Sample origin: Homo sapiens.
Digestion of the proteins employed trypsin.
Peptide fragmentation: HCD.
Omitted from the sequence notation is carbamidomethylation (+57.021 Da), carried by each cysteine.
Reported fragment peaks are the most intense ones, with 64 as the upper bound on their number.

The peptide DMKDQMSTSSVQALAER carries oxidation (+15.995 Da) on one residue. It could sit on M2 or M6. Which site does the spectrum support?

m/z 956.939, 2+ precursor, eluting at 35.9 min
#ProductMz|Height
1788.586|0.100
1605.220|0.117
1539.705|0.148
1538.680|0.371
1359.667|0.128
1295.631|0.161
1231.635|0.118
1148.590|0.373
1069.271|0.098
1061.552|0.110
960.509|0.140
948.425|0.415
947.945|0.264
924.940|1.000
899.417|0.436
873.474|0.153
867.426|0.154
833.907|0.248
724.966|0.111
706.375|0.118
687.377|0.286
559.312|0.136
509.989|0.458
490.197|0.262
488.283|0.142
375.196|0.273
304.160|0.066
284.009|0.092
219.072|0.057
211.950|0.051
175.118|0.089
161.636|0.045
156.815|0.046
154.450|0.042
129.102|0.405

Ion(s) b(4) at 490.197, y(15)²⁺ at 833.907 and y(12) at 1295.631: match for M6, no match for M2. Result: site M6, DMKDQM[Oxidation]STSSVQALAER.

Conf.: high
Peak annotations: 924.940 -> precursor-CH4SO²⁺, 899.417 -> y(16)²⁺, 948.425 -> precursor-NH3²⁺, 1148.590 -> y(11), 1538.680 -> b(14), 687.377 -> y(6), 375.196 -> y(3), 947.945 -> precursor-H2O²⁺, 490.197 -> b(4), 833.907 -> y(15)²⁺, 1295.631 -> y(12), 867.426 -> y(16)-CH4SO²⁺, 873.474 -> y(8), 488.283 -> y(4), 960.509 -> y(9), 559.312 -> y(5), 1061.552 -> y(10), 175.118 -> y(1), 304.160 -> y(2)